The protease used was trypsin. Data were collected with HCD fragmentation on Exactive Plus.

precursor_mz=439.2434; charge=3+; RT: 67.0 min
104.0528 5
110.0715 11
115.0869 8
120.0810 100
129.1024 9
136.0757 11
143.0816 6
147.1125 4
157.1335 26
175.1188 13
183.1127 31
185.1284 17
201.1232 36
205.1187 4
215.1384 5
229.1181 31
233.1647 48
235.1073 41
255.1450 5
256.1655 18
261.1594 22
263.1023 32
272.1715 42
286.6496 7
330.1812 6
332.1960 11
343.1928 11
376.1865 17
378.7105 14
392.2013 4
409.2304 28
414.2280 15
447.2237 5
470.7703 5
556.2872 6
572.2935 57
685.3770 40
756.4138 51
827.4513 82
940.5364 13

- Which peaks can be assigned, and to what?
  * 175.1188 = y_1 +R
* 272.1715 = y_2 +P
* 409.2304 = y_3 +H
* 205.1187 = y_3++
* 572.2935 = y_4 +Y
* 286.6496 = y_4++
* 685.3770 = y_5 +L
* 343.1928 = y_5++
* 756.4138 = y_6 +A
* 378.7105 = y_6++
* 827.4513 = y_7 +A
* 414.2280 = y_7++
* 940.5364 = y_8 +L
* 470.7703 = y_8++
* 229.1181 = b_2 +LD
* 376.1865 = b_3 +F
* 255.1450 = y_2-NH3
* 392.2013 = y_3-NH3
* 201.1232 = a_2
* 115.0869 = int. AA-CO
* 143.0816 = int. AA
* 157.1335 = int. LA-CO
* 185.1284 = int. LA
* 233.1647 = int. FL-CO
* 235.1073 = int. DF-CO
* 256.1655 = int. LAA
* 261.1594 = int. FL
* 263.1023 = int. DF
* 332.1960 = int. FLA
* 447.2237 = int. DFLA
* 110.0715 = immonium H
* 120.0810 = immonium F
* 136.0757 = immonium Y

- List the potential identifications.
  LDFLAALYHPR
Confidence in the match: almost certain, 99%

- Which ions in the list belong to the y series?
  y1, y2, y3, y4, y5, y6, y7 and y8.

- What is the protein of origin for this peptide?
  Ribosome-binding ATPase YchF (ychF, Q2RFN0), residues 50 to 60; the same sequence is also encoded elsewhere (other genes: 1).